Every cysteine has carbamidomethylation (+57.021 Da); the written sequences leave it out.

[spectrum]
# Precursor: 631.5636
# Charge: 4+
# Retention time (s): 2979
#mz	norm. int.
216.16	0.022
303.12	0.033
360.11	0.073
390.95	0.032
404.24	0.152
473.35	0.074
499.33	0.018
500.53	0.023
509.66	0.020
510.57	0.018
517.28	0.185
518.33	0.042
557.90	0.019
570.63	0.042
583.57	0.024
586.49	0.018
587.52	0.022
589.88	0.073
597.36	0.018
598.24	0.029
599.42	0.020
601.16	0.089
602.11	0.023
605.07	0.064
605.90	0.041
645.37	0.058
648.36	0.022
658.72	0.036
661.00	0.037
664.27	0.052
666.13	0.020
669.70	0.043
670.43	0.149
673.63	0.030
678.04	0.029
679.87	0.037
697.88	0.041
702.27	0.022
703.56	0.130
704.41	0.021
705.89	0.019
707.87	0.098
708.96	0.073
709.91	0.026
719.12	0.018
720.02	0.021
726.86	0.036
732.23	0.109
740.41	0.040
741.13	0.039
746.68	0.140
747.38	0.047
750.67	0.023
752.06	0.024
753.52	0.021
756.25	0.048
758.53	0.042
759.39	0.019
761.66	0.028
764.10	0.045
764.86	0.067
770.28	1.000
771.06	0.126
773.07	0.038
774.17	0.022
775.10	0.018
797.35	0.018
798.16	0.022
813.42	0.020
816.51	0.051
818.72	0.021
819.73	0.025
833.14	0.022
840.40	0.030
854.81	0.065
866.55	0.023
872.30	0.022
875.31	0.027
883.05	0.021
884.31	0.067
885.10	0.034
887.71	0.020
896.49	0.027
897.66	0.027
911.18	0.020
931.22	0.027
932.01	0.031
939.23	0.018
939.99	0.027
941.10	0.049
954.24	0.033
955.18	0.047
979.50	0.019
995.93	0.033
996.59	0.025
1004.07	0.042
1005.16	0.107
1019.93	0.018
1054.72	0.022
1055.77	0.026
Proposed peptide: unidentified
Neutral mass: 2522.225 Da

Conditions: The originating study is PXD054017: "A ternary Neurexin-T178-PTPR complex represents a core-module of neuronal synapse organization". The study's record names Mus musculus and Rattus norvegicus. Brain or neuron membrane fractions solubilized in CL-91, affinity-purified, run briefly on SDS-PAGE, lanes cut in two sections, in-gel trypsin digest; nanoLC C18, acetic acid/acetonitrile gradient, Orbitrap Elite (CID top10) or Q Exactive HF-X (HCD top25), positive mode. Recorded for this sample: material: brain membrane fraction; treatment: affinity purification with anti-XKR6; method: Orbitrap Elite, CID top10. Digested with trypsin. Expect fragment mass errors of up to 0.5 m/z.